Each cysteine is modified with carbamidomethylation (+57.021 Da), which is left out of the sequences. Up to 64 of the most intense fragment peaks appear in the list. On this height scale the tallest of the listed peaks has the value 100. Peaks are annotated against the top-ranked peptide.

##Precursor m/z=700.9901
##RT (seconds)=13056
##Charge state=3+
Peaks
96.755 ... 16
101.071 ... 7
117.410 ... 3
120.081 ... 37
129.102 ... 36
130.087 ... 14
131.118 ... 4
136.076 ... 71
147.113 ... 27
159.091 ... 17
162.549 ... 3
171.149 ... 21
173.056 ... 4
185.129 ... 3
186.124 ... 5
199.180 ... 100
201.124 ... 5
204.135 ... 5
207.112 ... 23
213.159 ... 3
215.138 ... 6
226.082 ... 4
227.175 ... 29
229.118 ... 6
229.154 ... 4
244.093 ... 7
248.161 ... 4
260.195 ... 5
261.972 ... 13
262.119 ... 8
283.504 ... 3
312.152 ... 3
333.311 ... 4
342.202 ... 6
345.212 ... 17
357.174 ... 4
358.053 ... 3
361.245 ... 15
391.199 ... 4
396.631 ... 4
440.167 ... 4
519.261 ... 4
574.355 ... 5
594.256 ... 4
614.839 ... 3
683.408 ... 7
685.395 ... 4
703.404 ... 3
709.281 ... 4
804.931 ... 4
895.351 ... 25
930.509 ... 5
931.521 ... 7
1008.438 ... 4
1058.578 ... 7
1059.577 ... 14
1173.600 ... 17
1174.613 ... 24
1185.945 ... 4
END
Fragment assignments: 147.113 = y1; 204.135 = y2; 594.256 = y5; 709.281 = y6; 895.351 = y7; 1008.438 = y8; 129.102 = y1-H2O; 130.087 = y1-NH3; 186.124 = y2-H2O; 171.149 = a2; 136.076 = Y immonium; 159.091 = W immonium
Rank 1: VVTGSGDNSYIIWDCETGK (strong, 90%)
Modifications: only the fixed ones
Elemental formula: C90H137N23O33S
Mass error: +0.7 ppm
Explained intensity: 33%
Backbone bonds with an ion: 6 of 18
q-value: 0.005
Protein match: Eukaryotic translation initiation factor 3 subunit I (TRIADDRAFT_50764, B3S673)
Observed mass: 2099.948 Da
Looks chimeric with: LLDGADLQNVTIK (2+), giving 227.175 = b2; 260.195 = y2; 342.202 = b3; 361.245 = y3; 574.355 = y5; 1058.578 = y10

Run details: organism=Trichoplax sp. H2. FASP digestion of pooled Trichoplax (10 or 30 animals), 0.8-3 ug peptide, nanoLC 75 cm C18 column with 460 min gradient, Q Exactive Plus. Sample conditions: material: whole animals. Enzyme: trypsin. Fragmentation was carried out by HCD.